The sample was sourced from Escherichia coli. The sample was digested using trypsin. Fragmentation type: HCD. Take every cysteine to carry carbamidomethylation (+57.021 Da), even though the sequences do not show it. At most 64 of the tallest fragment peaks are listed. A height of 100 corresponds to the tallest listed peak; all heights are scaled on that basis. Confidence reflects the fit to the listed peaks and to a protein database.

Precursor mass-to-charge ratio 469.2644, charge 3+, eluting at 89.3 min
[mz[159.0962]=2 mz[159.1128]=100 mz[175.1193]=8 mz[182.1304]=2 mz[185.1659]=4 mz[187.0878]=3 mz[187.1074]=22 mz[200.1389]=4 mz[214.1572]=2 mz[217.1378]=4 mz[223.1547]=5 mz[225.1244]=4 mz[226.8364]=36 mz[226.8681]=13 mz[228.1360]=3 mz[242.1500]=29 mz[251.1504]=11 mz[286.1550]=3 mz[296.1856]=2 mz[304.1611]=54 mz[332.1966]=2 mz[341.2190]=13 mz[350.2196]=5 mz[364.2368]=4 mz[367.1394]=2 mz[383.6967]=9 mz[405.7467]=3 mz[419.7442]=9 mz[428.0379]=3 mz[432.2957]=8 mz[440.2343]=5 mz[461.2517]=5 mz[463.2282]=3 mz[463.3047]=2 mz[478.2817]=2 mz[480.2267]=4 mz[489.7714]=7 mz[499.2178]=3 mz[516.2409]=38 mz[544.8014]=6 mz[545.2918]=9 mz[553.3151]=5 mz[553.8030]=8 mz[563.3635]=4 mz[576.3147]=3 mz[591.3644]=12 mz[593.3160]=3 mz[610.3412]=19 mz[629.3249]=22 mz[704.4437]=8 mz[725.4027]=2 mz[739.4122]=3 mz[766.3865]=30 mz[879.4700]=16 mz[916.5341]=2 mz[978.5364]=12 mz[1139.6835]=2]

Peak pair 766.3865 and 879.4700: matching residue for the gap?
The interval measures 113.0835 and matches leucine or isoleucine (L/I), residue mass 113.0841.

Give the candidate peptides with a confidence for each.
SVLQVLHIPDER, very high

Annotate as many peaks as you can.
159.1128 [a_2], 304.1611 [y_2], 516.2409 [y_4], 766.3865 [y_6], 242.1500 [LQ internal], 187.1074 [b_2], 629.3249 [y_5], 610.3412 [y_10^2], 879.4700 [y_7], 341.2190 [VLQ internal], 978.5364 [y_8], 251.1504 [LH internal], 383.6967 [y_6^2], 545.2918 [y_9-NH3^2], 553.8030 [y_9^2], 175.1193 [y_1], 489.7714 [y_8^2], 544.8014 [y_9-H2O^2], 440.2343 [y_7^2], 223.1547 [LH-CO internal], 350.2196 [VLH internal], 364.2368 [LHI internal], 200.1389 [QV-CO internal], 286.1550 [y_2-H2O], 499.2178 [y_4-NH3], 228.1360 [QV internal], 463.2282 [HIPD internal], 463.3047 [VLHI internal]